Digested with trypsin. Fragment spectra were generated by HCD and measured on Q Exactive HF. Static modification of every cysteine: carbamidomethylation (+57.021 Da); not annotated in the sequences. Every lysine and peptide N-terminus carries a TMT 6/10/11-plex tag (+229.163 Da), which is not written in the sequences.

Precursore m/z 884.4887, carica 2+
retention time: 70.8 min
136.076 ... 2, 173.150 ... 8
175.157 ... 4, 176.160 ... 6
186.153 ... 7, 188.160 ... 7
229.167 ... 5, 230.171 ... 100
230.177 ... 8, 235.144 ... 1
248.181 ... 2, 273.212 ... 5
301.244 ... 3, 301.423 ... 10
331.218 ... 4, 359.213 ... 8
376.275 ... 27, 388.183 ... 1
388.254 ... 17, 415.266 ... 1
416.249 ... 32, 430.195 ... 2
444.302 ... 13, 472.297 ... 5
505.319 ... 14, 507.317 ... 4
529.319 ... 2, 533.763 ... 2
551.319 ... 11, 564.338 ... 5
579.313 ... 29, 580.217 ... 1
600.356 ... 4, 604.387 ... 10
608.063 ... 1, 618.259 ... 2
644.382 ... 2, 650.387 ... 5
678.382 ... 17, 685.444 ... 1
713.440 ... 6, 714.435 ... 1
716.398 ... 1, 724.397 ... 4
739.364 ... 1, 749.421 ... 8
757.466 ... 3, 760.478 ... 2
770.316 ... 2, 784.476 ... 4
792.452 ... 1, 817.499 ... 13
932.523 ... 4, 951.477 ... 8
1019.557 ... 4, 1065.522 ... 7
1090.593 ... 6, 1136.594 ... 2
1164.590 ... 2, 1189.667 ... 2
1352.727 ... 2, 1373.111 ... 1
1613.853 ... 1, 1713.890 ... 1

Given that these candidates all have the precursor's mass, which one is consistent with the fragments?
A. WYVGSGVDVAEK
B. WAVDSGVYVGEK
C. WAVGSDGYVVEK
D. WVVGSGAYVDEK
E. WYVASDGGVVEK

(E)

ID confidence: 0.99
Ions assigned:
mz,ion
136.076,immonium Y
230.171,whole tag
376.275,y1
388.254,a1
416.249,b1
505.319,y2
551.319,a2
579.313,b2
604.387,y3
650.387,a3
678.382,b3
685.444,y4-H2O
749.421,b4
760.478,y5
817.499,y6
932.523,y7
951.477,b6
1019.557,y8
1065.522,b8
1090.593,y9
1136.594,a9
1164.590,b9
1189.667,y10
1352.727,y11